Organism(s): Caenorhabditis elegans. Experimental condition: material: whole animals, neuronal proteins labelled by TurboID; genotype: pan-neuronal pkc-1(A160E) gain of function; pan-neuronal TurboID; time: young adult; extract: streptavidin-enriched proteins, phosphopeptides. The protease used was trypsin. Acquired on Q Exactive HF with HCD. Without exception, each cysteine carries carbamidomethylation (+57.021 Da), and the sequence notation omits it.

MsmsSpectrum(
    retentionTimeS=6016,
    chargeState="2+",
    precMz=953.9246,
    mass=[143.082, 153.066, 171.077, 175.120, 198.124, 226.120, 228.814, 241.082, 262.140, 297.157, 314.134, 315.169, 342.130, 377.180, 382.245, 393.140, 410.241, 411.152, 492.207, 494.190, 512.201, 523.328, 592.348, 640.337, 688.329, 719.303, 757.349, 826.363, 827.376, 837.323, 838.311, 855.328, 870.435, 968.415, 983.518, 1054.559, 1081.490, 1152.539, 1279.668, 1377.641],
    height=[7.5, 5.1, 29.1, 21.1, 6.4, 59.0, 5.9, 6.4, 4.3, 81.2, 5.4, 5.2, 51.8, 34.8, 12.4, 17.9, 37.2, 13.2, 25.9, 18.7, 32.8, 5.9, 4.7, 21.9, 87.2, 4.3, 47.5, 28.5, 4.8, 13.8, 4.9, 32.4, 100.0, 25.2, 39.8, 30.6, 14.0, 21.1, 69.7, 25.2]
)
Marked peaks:
ion	m/z
y1 +R	175.120
y3 +SD	377.180
y4 +D	492.207
y6 +PV	688.329
y7 +S(+79.97)	855.328
y8 +L	968.415
y9 +I	1081.490
y10 +A	1152.539
y12 +PQ	1377.641
b2 +(-17.03)-QE	241.082
b3 +T	342.130
b8	826.363
y7-H3PO4	757.349
y7-H2O	837.323
y7-NH3	838.311
y8-H3PO4	870.435
y9-H3PO4	983.518
y10-H3PO4	1054.559
y12-H3PO4	1279.668
y12-H3PO4(2+)	640.337
b4-H2O	411.152
b5-H2O	512.201
a3	314.134
int. PQ-CO	198.124
int. PQ	226.120
int. PQA	297.157
int. PQAI	410.241
int. PQAIL	523.328
First choice: (-17.03)-QETSTPQAILS(+79.97)PVDSDR
Estimated confidence: 99%
Alternatives: nothing close
Formula: C76H124N21O34P; Theoretical neutral mass: 1905.8357 Da; Matched intensity: 89%; Bond coverage: 11 of 16; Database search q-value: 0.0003; From protein: AO13 ankyrin (unc-44, Q17343); Residues: 6342-6358; Species: Caenorhabditis elegans; Precursor neutral mass: 1905.835 Da